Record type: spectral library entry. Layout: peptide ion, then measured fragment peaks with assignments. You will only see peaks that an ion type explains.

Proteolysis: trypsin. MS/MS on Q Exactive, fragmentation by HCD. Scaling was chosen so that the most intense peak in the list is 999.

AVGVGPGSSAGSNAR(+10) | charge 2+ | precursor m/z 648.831
127.087 / 309 "internal-GP-CO"
129.103 / 873 "internal-VG-CO"
143.118 / 440 "a2"
155.082 / 130 "internal-GP"
157.098 / 153 "internal-VG"
171.113 / 469 "b2"
185.128 / 115 "y1"
214.120 / 86 "internal-GVG"
228.135 / 805 "b3"
457.221 / 178 "y10++"
485.732 / 405 "y11++"
585.297 / 129 "y6"
672.327 / 282 "y7"
759.356 / 185 "y8"
816.381 / 288 "y9"
913.434 / 707 "y10"
970.460 / 999 "y11"
1126.536 / 129 "y13"
Assignment confidence: 0.99

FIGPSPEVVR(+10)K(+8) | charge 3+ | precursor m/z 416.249
102.056 / 14 "immonium E"
120.081 / 999 "immonium F"
127.087 / 263 "internal-GP-CO"
137.117 / 30 "y1-H2O"
155.082 / 264 "internal-GP"
155.127 / 15 "y1"
157.098 / 61 "internal-PS-CO"
167.082 / 13 "internal-PS-H2O"
185.093 / 69 "internal-PS"
199.108 / 36 "internal-PE-CO"
224.103 / 52 "internal-GPS-H2O"
227.103 / 53 "internal-PE"
233.165 / 463 "a2"
242.114 / 135 "internal-GPS"
261.160 / 49 "b2"
296.125 / 25 "internal-SPE-H2O"
314.135 / 15 "internal-SPE"
321.236 / 30 "y2"
326.171 / 25 "internal-PEV"
373.239 / 302 "y6++"
407.749 / 54 "y7-H2O++"
420.305 / 62 "y3"
465.282 / 38 "y8++"
484.256 / 14 "b5-H2O"
484.786 / 19 "y9-H2O++"
485.280 / 15 "y9-NH3++"
493.792 / 117 "y9++"
519.374 / 132 "y4"
630.406 / 26 "y5-H2O"
631.386 / 14 "y5-NH3"
648.417 / 109 "y5"
727.454 / 22 "y6-H2O"
745.470 / 378 "y6"
832.502 / 176 "y7"
Assignment confidence: 0.99

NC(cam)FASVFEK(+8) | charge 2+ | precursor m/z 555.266
102.056 / 171 "immonium E"
120.081 / 999 "immonium F"
133.043 / 156 "immonium C(cam)"
137.117 / 680 "y1-H2O"
155.127 / 420 "y1"
240.135 / 55 "internal-ASV-H2O"
258.054 / 51 "b2-NH3"
258.146 / 51 "internal-ASV"
266.160 / 145 "y2-H2O"
275.081 / 264 "b2"
284.170 / 163 "y2"
422.150 / 48 "b3"
431.240 / 319 "y3"
617.339 / 227 "y5"
688.380 / 423 "y6"
835.451 / 298 "y7"
Assignment confidence: 0.99

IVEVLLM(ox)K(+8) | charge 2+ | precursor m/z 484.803
102.056 / 84 "immonium E"
137.117 / 238 "y1-H2O"
155.127 / 98 "y1"
185.165 / 999 "a2"
213.160 / 311 "b2"
238.164 / 108 "y2-CH4SO"
302.163 / 280 "y2"
342.203 / 167 "b3"
351.249 / 83 "y3-CH4SO"
415.246 / 120 "y3"
455.286 / 28 "internal-EVLL"
464.332 / 70 "y4-CH4SO"
528.329 / 113 "y4"
563.400 / 68 "y5-CH4SO"
627.397 / 67 "y5"
692.447 / 279 "y6-CH4SO"
738.425 / 31 "y6-H2O"
756.443 / 243 "y6"
855.506 / 75 "y7"
Assignment confidence: 0.99